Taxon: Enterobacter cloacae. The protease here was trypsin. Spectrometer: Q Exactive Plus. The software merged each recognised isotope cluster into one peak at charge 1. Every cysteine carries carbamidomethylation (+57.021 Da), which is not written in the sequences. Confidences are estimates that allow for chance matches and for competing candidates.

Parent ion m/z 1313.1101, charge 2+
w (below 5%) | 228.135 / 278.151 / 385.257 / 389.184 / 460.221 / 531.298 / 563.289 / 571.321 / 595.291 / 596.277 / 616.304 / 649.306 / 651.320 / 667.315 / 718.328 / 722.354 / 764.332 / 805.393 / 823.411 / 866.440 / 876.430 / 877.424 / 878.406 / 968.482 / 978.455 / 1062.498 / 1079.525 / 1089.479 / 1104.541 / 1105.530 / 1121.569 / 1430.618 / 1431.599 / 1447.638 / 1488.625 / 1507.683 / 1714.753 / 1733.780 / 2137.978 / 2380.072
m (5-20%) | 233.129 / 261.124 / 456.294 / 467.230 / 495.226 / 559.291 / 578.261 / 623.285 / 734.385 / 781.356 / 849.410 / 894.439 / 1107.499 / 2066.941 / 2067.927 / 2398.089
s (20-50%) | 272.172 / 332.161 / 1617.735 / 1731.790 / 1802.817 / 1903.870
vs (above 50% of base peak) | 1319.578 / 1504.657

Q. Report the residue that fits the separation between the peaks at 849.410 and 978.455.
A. The gap equals 129.045 and corresponds to glutamate (E), which has a residue mass of 129.043.

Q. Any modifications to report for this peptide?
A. No modifications to list.

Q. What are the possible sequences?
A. GAVPYAYTANLGQPDEEDYDAIPR (almost certain)

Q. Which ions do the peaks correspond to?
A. 228.135: b3+, 233.129: int. PY-CO, 261.124: int. PY, 272.172: y2+, 332.161: int. PYA, 385.257: y3+, 456.294: y4+, 495.226: int. PYAY, 531.298: a6+, 559.291: b6+, 571.321: y5+, 596.277: int. PYAYT, 667.315: int. PYAYTA, 722.354: b7+, 734.385: y6+, 805.393: b8-H2O+, 849.410: y7+, 866.440: a9+, 876.430: b9-H2O+, 894.439: b9+, 978.455: y8+, 1089.479: y9-H2O+, 1104.541: b11-NH3+, 1107.499: y9+, 1121.569: b11+, 1319.578: y11+, 1430.618: y12-NH3+, 1447.638: y12+, 1504.657: y13+, 1617.735: y14+, 1714.753: y15-NH3+, 1731.790: y15+, 1802.817: y16+, 1903.870: y17+, 2066.941: y18+, 2067.927: y18+ iso1, 2137.978: y19+, 2380.072: y21-H2O+, 2398.089: y21+

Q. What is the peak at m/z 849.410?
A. Ion y7+ is the peak at m/z 849.410: the last 7 residues (DYDAIPR), charge 1+.

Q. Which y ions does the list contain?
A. y2, y3, y4, y5, y6, y7, y8, y9, y11, y12, y13, y14, y15, y16, y17, y18, y19 and y21.

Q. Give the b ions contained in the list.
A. b3, b6, b7, b9 and b11.

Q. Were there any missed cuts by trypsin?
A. Zero missed sites.